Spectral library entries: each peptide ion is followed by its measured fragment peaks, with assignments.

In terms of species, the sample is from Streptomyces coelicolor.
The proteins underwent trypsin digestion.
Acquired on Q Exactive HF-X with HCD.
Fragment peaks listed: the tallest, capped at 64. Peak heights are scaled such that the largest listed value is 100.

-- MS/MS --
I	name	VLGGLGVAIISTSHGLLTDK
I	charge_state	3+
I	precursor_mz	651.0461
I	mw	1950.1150
110.0712, 11 (imm. H)
120.0805, 11
126.0913, 7
129.1021, 12 (y1-18)
136.0761, 5
147.1130, 6 (y1)
157.1342, 5 (AI-28 internal)
171.1123, 8 (LG internal)
180.0627, 5
183.1487, 6
185.1283, 7 (AI internal)
185.1645, 100 (a2)
197.0891, 5
201.1234, 5 (IS internal)
213.1592, 29 (b2)
217.1339, 5
228.1337, 33 (LGG internal)
243.0949, 16
262.1396, 6 (y2)
270.1808, 6 (b3)
282.1800, 5
285.1544, 16 (GGLG internal)
296.1951, 5
299.2079, 5 (a4)
301.9859, 5
313.2214, 14
327.2029, 8 (b4)
328.1915, 5
341.2171, 12 (LGGL internal)
344.1416, 20
353.2179, 6
355.0687, 5
356.2315, 18
359.0277, 9
363.1865, 9 (y3)
384.2236, 8
427.2656, 9
455.2588, 14
476.2701, 5 (y4)
529.7771, 7 (y10^2+)
540.3488, 8
550.3312, 5
568.3424, 8
586.3180, 9 (y11^2+)
646.3691, 11 (y6)
675.3807, 6
678.3779, 7 (y13^2+)
696.3675, 6
746.4098, 10
756.4177, 7 (y15^2+)
756.9304, 5
762.9224, 6
783.4335, 7 (y7)
869.9839, 8 (y18^2+)
870.4871, 14 (y18^2+ 13C)
883.4727, 10
971.5135, 8 (y9)
1058.5441, 37 (y10)
1095.6310, 5
1153.6274, 5 (y11-18)
1171.6334, 34 (y11)
1284.7056, 14 (y12)
1355.7543, 18 (y13)
1356.7386, 15
Est. probability: 99%

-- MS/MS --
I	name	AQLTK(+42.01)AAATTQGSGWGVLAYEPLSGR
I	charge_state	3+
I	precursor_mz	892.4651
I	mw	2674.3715
101.0710, 6 (imm. Q)
126.0910, 21 (imm. K(ac)-17)
129.1020, 6
130.0648, 23
132.0805, 5
136.0753, 11 (imm. Y)
159.0911, 56 (imm. W)
175.1187, 10 (y1)
183.0758, 8 (b2-17)
185.1280, 4 (LA internal)
185.1641, 4
200.1022, 43 (b2)
215.1380, 8 (LT internal)
216.1134, 5 (GW-28 internal)
230.1127, 5 (TQ internal)
232.1397, 9 (y2)
242.1487, 6 (QL internal)
243.1318, 6
244.1073, 10 (GW internal)
254.1490, 4 (TK(+42.01)-18 internal)
270.1810, 5 (GVL internal)
272.1594, 5 (TK(+42.01) internal)
293.1122, 4 (YE internal)
301.1255, 4
313.1857, 17 (b3)
319.1711, 11 (y3)
325.1853, 6
343.2013, 7
367.2339, 6 (LTK(+42.01)-18 internal)
384.2260, 4 (K(+42.01)AAA internal)
385.2422, 4 (LTK(+42.01) internal)
388.1576, 4 (GSGW internal)
396.2231, 8 (b4-18)
414.2338, 13 (b4)
456.2826, 5 (LTK(+42.01)A internal)
467.2609, 6
485.2736, 6
512.2827, 11 (y5-17)
529.3077, 100 (y5)
544.2556, 4
566.3293, 11 (b5-18)
567.3241, 7
584.3391, 12 (b5)
637.3668, 10 (b6-18)
640.3438, 5 (y6-18)
655.3807, 14 (b6)
656.3753, 4
658.3502, 42 (y6)
708.4031, 10 (b7-18)
726.4133, 17 (b7)
779.4384, 7 (b8-18)
786.3860, 5 (b16^2+)
797.4509, 13 (b8)
803.3867, 5
821.4124, 83 (y7)
846.3737, 5
880.4908, 5 (b9-18)
898.4969, 6 (b9)
917.4122, 6
988.4610, 5
999.5052, 14
1005.5333, 72 (y9)
1104.6003, 10 (y10)
1161.6234, 35 (y11)
Est. probability: 99%

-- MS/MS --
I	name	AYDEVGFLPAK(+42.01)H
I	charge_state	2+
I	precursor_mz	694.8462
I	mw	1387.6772
102.0552, 5 (imm. E)
104.0533, 5
110.0714, 46 (imm. H)
120.0808, 16 (imm. F)
126.0913, 46 (imm. K(ac)-17)
127.0862, 16
129.1024, 13
133.0859, 15
136.0755, 52 (imm. Y)
143.1172, 8 (imm. K(ac))
147.1125, 5
156.0765, 22 (y1)
159.0917, 11
169.0974, 4 (PA internal)
171.1126, 6
175.1188, 12
183.1127, 4
186.0919, 6
186.1232, 15
201.1222, 6
207.1122, 49 (a2)
213.1593, 11
217.0811, 7 (DE-28 internal)
228.1339, 4
235.1077, 22 (b2)
235.1439, 11
237.1226, 7
241.1540, 5
242.1494, 8 (AK(+42.01) internal)
245.0762, 37 (DE internal)
261.1595, 5 (FL internal)
263.1378, 6
279.0966, 15 (YD internal)
304.1655, 4 (VGF internal)
308.1704, 9 (y2-18)
326.1814, 25 (y2)
339.2021, 52 (PAK(+42.01) internal)
344.1440, 13 (DEV internal)
350.1337, 34 (b3)
397.2184, 6 (y3)
408.1380, 9 (YDE internal)
415.1763, 7
442.2672, 11
451.1788, 8 (a4)
452.2846, 5 (LPAK(+42.01) internal)
476.2647, 5
479.1746, 14 (b4)
483.1938, 22
491.2542, 4
494.2712, 100 (y4)
543.2888, 4
550.2512, 4
558.3386, 6
607.3593, 18 (y5)
656.3760, 11
657.4003, 11
663.3104, 5
754.4239, 4 (y6)
755.4330, 5
811.4452, 30 (y7)
827.9001, 6
884.5380, 9
910.5164, 8 (y8)
911.5040, 4
Est. probability: 99%

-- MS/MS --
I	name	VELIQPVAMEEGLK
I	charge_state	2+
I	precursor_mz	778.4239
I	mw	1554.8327
101.0712, 9 (imm. Q)
110.0715, 7
120.0811, 10
126.0914, 12
127.0864, 7
129.1021, 13 (y1-18)
130.0650, 10
130.0862, 7 (y1-17)
136.0757, 5
147.1128, 13 (y1)
152.1067, 63
159.0913, 19
169.1331, 12
199.1802, 17 (LI-28 internal)
201.1229, 17 (a2)
204.1339, 27
217.1332, 33
227.1753, 9 (LI internal)
229.1178, 100 (b2)
242.1493, 11 (IQ internal)
243.1324, 6 (EL internal)
245.1283, 11
262.1554, 9
268.1653, 7 (PVA internal)
294.1810, 14
303.2023, 12
312.1910, 9
317.2185, 7 (y3)
333.1917, 6
342.2016, 73 (b3)
344.1961, 8
355.2335, 8 (LIQ internal)
374.2400, 10
379.1967, 7
383.2296, 11
427.2892, 7 (a4)
441.2496, 33
446.2586, 10 (y4)
455.2845, 8 (b4)
475.2861, 15
482.2990, 9
528.2775, 8
542.2783, 13 (y10-18^2+)
575.3035, 9 (y5)
657.3096, 9
685.4238, 56
706.3411, 10 (y6)
731.4033, 7
740.3594, 13
758.3695, 6
798.5066, 7
827.3994, 6
853.4440, 13
871.4542, 11
876.4554, 7 (y8)
899.5566, 9
973.5013, 97 (y9)
1028.6079, 7
1083.5560, 8 (y10-18)
1084.5349, 29 (y10-17)
1101.5591, 14 (y10)
1115.6302, 25
1214.6400, 8 (y11)
1311.7450, 8
Est. probability: 99%

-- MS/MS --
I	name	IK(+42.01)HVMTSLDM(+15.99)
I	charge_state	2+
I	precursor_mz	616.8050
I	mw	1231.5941
110.0715, 25 (imm. H)
120.0809, 13
126.0914, 48 (imm. K(ac)-17)
127.0863, 27
129.1023, 26
131.1177, 5
136.0758, 8
147.1126, 4
149.0265, 5
159.0914, 6
166.0531, 53 (y1)
171.0764, 4
175.1188, 16
182.0445, 11
199.0707, 6
200.1029, 4
201.1236, 8
209.1399, 5
217.0818, 17 (y2-64)
229.1178, 4
237.1348, 9
240.1702, 6
242.1859, 6
246.0433, 7
258.1437, 4
263.0692, 16 (y2-18)
268.1651, 12
281.0798, 43 (y2)
284.1960, 6 (b2)
285.1916, 17
308.1703, 4
331.2093, 5
388.2188, 7
421.2549, 27 (b3)
435.2350, 9
492.3312, 4 (a4)
520.3242, 17 (b4)
538.3132, 4
545.3424, 8
589.3320, 6
644.4089, 7
645.4127, 9
651.3630, 11 (b5)
702.4238, 4
703.4172, 4
716.4552, 5
734.4047, 4 (b6-18)
752.4128, 5 (b6)
772.4658, 8
773.4709, 14
775.4407, 4
784.3632, 4
803.4203, 6
821.4359, 7 (b7-18)
839.4504, 6 (b7)
840.4686, 5
859.4985, 10
860.5021, 22
911.5194, 4
929.5189, 6
946.5328, 34
947.5341, 100
1067.5474, 4 (b9)
1101.6128, 6
Est. probability: 99%